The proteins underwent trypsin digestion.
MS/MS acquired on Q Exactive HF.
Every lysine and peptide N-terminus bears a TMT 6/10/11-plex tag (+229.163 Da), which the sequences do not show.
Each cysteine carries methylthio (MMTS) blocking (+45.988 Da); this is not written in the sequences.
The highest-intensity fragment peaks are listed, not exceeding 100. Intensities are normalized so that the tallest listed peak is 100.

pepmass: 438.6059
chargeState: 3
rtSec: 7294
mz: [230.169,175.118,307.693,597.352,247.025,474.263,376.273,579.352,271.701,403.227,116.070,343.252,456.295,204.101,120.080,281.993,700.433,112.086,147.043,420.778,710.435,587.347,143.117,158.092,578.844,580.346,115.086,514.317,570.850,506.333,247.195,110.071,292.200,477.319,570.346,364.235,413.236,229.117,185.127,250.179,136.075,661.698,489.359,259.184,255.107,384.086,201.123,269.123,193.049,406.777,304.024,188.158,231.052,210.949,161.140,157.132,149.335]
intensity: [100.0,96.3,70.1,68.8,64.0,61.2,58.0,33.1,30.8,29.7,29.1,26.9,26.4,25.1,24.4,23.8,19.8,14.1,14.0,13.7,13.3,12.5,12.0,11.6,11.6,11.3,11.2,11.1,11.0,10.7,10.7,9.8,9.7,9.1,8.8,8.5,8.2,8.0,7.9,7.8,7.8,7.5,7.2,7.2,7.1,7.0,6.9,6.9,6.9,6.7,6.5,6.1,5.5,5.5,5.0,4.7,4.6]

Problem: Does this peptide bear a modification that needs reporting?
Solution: No modifications to list.

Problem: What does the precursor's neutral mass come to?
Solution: Result 1312.796 Da; calc: (m/z − 1.00728) × 3.

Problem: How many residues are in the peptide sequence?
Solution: Length: 9 residues.

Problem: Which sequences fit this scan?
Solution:
* IRDLIAVER [0.99]

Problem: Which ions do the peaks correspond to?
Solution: 112.086 immonium R-NH3, 157.132 int IA-CO, 158.092 y1-NH3, 175.118 y1, 185.127 int IA, 201.123 int DL-CO, 229.117 int DL, 230.169 intact tag, 250.179 b2 2+, 307.693 b3 2+, 343.252 b1, 364.235 b4 2+, 403.227 y3, 413.236 int DLIA, 420.778 b5 2+, 456.295 b6 2+, 474.263 y4, 570.346 b8 2+, 570.850 b8 2+ isotope, 587.347 y5, 597.352 b3-NH3, 700.433 y6, 710.435 b4-NH3